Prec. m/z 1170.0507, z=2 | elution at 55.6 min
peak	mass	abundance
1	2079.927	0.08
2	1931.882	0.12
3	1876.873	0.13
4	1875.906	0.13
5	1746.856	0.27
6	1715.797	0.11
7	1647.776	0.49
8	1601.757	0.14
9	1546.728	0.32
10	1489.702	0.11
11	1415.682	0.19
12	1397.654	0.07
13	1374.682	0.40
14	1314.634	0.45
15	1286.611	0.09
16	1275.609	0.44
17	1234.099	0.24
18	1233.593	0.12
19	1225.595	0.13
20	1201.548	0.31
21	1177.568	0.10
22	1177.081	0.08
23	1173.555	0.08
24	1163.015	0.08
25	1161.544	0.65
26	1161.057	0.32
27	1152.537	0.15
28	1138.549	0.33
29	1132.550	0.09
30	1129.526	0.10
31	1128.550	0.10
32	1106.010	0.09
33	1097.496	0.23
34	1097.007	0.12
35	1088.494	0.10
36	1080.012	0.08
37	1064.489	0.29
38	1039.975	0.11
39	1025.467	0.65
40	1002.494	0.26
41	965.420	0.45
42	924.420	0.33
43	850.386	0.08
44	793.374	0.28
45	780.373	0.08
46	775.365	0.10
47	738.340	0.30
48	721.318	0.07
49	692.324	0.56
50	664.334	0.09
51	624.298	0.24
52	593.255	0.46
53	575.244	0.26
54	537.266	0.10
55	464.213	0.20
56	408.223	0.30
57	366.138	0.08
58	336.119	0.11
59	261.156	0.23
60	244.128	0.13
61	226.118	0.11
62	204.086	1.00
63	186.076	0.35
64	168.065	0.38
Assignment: YGDKEVTGDVHLTWNSEFNK
Certainty: near certain
Molecular formula: C104H151N27O35
Matched intensity: 70%
Precursor neutral mass: 2338.087 Da
Order not shown by the fragments: Y1-D3, N19-K20
Marked peaks:
261.156 → y2
408.223 → y3
537.266 → y4
624.298 → y5
738.340 → y6
924.420 → y7
1025.467 → y8
1138.549 → y9
1275.609 → y10
1374.682 → y11
1489.702 → y12
1546.728 → y13
1647.776 → y14
1746.856 → y15
1002.494 → y17++
336.119 → b3
464.213 → b4
593.255 → b5
692.324 → b6
793.374 → b7
850.386 → b8
965.420 → b9
1064.489 → b10
1201.548 → b11
1314.634 → b12
1415.682 → b13
1601.757 → b14
1715.797 → b15
1931.882 → b17
1039.975 → b18++
244.128 → y2-NH3
721.318 → y6-NH3
1080.012 → y19-NH3++
575.244 → b5-H2O
775.365 → b7-H2O
1088.494 → b19-NH3++
664.334 → a6
1173.555 → a11
1161.544 → prec-NH3++

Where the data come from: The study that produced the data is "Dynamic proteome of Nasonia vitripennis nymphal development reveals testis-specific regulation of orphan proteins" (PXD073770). Biological source: Nasonia vitripennis. Protease: trypsin. Acquired on Q Exactive HF.